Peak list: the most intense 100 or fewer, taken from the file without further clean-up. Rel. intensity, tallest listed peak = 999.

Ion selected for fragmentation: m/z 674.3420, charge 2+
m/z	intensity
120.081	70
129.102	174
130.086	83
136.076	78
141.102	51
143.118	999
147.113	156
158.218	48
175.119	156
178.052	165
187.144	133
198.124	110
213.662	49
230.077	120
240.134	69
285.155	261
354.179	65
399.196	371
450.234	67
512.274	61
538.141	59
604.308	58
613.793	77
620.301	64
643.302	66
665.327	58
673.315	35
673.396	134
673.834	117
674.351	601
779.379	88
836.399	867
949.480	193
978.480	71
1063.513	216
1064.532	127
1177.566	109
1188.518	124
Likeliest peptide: [+57.0215]-LNNIGNQAYQR [strong]
Modified residues: carbamidomethylation on the N-terminus
Chemical formula: C56H90N20O19
Calculated monoisotopic mass: 1346.6691 Da
Precursor error: +0.2 ppm
Intensity explained: 54%
Bonds covered: 7 of 10
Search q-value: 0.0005
Source protein: TonB-dependent receptor (SAMN05444388_10613, A0A1M5PR17)
Residues: 554-564
Taxon: Flavobacterium johnsoniae
Residues whose order the peaks leave open: Q7-Q10
Annotated peaks:
143.118 a1
836.399 y7
399.196 b3
285.155 b2
1063.513 y9
949.480 y8
175.119 y1
1177.566 y10
779.379 y6
136.076 imm Y
512.274 b4
665.327 y5

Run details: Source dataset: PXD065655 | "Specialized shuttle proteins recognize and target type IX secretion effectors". Species sampled: Flavobacterium johnsoniae. Sample details: strain: CJ1827 (streptomycin-resistant derivative of ATCC 17061); material: cell lysate; medium: Casitone Yeast Extract (CYE); extract: anti-GFP co-immunoprecipitation after DSSO cross-linking. Protein digestion was performed with trypsin. Instrument: Q Exactive Plus. The software merged each recognised isotope cluster into one peak at charge 1.